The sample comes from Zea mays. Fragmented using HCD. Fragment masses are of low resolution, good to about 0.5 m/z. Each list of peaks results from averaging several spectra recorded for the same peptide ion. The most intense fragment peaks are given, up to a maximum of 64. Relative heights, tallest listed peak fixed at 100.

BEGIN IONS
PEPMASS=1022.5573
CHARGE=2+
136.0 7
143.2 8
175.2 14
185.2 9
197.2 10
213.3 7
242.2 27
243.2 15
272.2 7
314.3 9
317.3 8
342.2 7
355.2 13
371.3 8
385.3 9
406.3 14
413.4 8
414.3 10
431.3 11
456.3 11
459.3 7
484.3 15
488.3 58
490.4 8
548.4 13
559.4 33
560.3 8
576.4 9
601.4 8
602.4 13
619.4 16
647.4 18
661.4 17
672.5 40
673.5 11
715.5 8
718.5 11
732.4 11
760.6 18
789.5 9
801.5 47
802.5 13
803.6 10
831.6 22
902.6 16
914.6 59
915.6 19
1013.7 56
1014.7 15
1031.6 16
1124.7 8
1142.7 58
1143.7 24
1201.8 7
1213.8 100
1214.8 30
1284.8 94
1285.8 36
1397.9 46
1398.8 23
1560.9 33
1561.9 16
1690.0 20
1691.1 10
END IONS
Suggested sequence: AAVLEYLAAEVLELAGNAAR
Estimated confidence: very strong, 99%
Mods: none | Molecular formula: C91H150N24O29 | Backbone bonds with an ion: 17 of 19 | Residues the ladder does not order: none
Assignments: 136.0 is immonium Y, 143.2 is b2, 175.2 is y1, 242.2 is b3, 317.3 is y3, 355.2 is b4, 413.4 is y4-H2O, 414.3 is y4-NH3, 431.3 is y4, 456.3 is a5, 484.3 is b5, 488.3 is y5, 559.4 is y6, 560.3 is y6 isotope, 619.4 is a6, 647.4 is b6, 672.5 is y7, 673.5 is y7 isotope, 732.4 is a7, 760.6 is b7, 801.5 is y8, 802.5 is y8 isotope, 831.6 is b8, 902.6 is b9, 914.6 is y9, 915.6 is y9 isotope, 1031.6 is b10, 1124.7 is y11-H2O, 1142.7 is y11, 1143.7 is y11 isotope, 1213.8 is y12, 1214.8 is y12 isotope, 1284.8 is y13, 1285.8 is y13 isotope, 1397.9 is y14, 1398.8 is y14 isotope, 1560.9 is y15, 1561.9 is y15 isotope, 1690.0 is y16, 1691.1 is y16 isotope